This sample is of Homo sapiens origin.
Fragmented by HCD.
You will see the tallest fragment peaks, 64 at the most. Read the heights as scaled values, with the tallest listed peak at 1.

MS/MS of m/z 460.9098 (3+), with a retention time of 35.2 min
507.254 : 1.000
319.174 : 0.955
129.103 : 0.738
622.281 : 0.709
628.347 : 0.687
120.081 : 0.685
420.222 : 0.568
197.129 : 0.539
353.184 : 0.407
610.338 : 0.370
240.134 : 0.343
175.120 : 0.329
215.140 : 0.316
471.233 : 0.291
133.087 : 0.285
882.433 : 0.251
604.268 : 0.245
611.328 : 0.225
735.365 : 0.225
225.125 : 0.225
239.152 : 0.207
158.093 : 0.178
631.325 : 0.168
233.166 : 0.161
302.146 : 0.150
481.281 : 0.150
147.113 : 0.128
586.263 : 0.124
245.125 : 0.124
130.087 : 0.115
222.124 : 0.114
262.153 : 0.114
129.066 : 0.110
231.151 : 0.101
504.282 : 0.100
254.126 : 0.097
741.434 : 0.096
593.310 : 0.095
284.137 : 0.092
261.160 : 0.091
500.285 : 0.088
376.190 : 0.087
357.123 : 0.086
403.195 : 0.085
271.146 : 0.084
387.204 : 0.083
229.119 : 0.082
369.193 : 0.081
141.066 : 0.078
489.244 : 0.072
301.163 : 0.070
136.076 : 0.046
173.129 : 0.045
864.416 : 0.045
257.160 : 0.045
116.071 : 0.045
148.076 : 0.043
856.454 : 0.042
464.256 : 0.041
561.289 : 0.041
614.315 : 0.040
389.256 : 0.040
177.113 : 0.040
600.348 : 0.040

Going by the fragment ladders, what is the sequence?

Converting the precursor at m/z 460.9098 (3+) to neutral mass gives 1379.708 Da.

y ladder, read from the C-terminal end, beginning with water plus a proton (19.018):
y1 175.120: +156.102 = R
y2 262.153: +87.033 = S
y3 319.174: +57.021 = G
y4 420.222: +101.048 = T
y5 507.254: +87.032 = S
y6 622.281: +115.027 = D
y7 735.365: +113.084 = L/I
y8 882.433: +147.068 = F
Subtracting the last y ion from MH+: 498.28 = a gap, left open

These steps get as far as [gap 498.28]FLDSTGSR, leaving the gaps open. I and L are not distinguished.

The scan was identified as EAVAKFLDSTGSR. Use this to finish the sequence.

- EAVAK: calculated 498.280, observed 498.28
The peptide's calculated mass is 1379.704 Da.

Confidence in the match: very high
Peak identities:
120.081 → Imm-F
158.093 → y1-NH3
175.120 → y1
229.119 → internal LD
233.166 → internal FL-CO
245.125 → y2-NH3
261.160 → internal FL
262.153 → y2
301.163 → y3-H2O
302.146 → y3-NH3
319.174 → y3
353.184 → b4-H2O
376.190 → internal FLD
389.256 → internal KFL
403.195 → y4-NH3
420.222 → y4
481.281 → b5-H2O
489.244 → y5-H2O
504.282 → internal KFLD
507.254 → y5
604.268 → y6-H2O
622.281 → y6
628.347 → b6-H2O
735.365 → y7
741.434 → b7-H2O
856.454 → b8-H2O
864.416 → y8-H2O
882.433 → y8